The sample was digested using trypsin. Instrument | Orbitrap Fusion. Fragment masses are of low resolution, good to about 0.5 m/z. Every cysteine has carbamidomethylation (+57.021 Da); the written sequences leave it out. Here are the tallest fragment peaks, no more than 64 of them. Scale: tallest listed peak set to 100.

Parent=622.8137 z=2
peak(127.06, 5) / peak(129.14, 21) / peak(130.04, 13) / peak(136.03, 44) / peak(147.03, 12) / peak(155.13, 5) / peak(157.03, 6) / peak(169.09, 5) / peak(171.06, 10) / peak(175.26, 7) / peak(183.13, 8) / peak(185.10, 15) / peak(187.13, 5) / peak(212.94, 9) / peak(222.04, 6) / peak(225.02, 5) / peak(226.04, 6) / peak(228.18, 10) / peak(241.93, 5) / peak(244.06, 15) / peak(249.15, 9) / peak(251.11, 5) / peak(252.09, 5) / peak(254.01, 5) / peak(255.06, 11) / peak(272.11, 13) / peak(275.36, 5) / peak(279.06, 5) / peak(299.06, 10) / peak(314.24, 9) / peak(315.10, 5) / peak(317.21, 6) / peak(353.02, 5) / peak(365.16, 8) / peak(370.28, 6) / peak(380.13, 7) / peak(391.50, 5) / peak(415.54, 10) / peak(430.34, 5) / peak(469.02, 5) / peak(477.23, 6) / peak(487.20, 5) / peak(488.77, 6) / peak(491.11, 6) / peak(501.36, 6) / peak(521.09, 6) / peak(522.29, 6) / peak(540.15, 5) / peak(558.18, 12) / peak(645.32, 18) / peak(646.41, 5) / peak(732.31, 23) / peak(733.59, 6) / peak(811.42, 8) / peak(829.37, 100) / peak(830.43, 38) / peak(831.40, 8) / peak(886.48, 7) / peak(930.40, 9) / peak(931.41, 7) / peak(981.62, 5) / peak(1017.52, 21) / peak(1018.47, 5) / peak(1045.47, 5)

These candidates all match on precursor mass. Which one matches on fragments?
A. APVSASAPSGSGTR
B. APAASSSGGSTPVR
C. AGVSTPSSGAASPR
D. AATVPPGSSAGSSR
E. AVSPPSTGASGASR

C
Totals of matched b and y ions: 5 for A, 2 for B, 15 for C, 4 for D and 3 for E.

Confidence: firm
Annotated peaks:
m/z 129.14: b2+
m/z 157.03: y1-H2O+
m/z 228.18: b3+
m/z 255.06: y2-NH3+
m/z 272.11: y2+
m/z 314.24: y7-H2O++
m/z 430.34: y4+
m/z 501.36: y5+
m/z 558.18: y6+
m/z 645.32: y7+
m/z 646.41: y7+ 13C
m/z 732.31: y8+
m/z 811.42: y9-H2O+
m/z 829.37: y9+
m/z 830.43: y9+ 13C
m/z 886.48: b11+
m/z 930.40: y10+
m/z 931.41: y10+ 13C
m/z 1017.52: y11+
m/z 1018.47: y11+ 13C